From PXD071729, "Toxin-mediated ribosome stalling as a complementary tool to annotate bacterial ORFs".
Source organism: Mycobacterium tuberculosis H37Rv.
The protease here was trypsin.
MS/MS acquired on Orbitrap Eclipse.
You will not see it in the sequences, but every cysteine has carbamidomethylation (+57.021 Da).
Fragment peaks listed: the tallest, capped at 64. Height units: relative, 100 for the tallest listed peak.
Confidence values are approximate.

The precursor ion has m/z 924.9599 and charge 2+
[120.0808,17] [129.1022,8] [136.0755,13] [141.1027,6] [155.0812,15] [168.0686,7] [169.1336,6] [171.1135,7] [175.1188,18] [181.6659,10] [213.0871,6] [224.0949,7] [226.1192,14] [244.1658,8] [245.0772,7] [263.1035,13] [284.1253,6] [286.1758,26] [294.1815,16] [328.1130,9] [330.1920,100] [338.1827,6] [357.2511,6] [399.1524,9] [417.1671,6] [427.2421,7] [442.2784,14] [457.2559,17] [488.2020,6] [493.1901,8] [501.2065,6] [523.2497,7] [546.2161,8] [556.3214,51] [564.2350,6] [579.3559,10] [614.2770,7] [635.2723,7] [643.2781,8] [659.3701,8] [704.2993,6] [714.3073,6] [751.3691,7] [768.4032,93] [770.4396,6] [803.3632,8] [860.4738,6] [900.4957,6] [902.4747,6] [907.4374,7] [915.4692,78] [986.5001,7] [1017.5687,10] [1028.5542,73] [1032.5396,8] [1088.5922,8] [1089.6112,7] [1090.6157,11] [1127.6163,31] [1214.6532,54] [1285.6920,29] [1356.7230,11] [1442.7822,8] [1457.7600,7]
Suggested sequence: FDETAASVLFPDNPVAR
Est. probability: 99%
Elemental formula: C83H125N21O27 | Theoretical neutral mass: 1847.9054 Da | Protein: 2'-acyl-2-O-sulfo-trehalose (hydroxy)phthioceranyltransferase PapA1 (papA1, P9WIK9) | Location: 425-441 | Organism: Mycobacterium tuberculosis | Order not fixed by the main ion series: F1-D2, P11-D12, P14-A16
Ions assigned: {"175.1188": "y1", "442.2784": "y4", "556.3214": "y5", "768.4032": "y7", "915.4692": "y8", "1028.5542": "y9", "1127.6163": "y10", "1214.6532": "y11", "1285.6920": "y12", "1356.7230": "y13", "1457.7600": "y14", "263.1035": "b2", "493.1901": "b4", "564.2350": "b5", "635.2723": "b6", "751.3691": "y7-NH3", "546.2161": "b5-H2O", "704.2993": "b7-H2O", "803.3632": "b8-H2O", "171.1135": "int VA", "213.0871": "int PD", "245.0772": "int DE", "523.2497": "int PDNPV", "120.0808": "immonium F"}